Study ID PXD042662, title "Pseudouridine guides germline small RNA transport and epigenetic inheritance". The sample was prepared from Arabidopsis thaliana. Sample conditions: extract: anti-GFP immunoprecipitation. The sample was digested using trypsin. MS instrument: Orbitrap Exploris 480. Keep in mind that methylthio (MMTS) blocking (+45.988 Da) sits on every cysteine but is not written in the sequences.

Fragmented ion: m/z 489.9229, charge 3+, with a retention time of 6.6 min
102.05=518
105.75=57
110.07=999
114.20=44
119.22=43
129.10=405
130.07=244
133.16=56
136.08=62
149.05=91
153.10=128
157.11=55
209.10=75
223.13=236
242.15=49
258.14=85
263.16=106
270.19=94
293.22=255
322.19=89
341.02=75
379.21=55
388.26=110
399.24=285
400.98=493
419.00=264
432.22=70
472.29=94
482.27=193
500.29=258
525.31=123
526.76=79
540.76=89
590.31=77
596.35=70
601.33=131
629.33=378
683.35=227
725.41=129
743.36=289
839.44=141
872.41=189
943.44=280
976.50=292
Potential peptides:
* RLETENEAHIQK (firm, 99%)
Mods: none; Error: -0.6 ppm; Explained intensity: 58%; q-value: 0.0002; Measured neutral mass: 1466.747 Da
Peak labels:
y3	388.26
y4	525.31
y4^2	263.16
y5	596.35
y7	839.44
b2	270.19
b3	399.24
b4	500.29
b5	629.33
b6	743.36
b7	872.41
b8	943.44
b9^2	540.76
y2-17	258.14
y9-17^2	526.76
b4-18	482.27
a5	601.33
internal AH	209.10
internal IQ	242.15
internal AHI	322.19
internal HIQ	379.21
imm(E)	102.05
imm(H)	110.07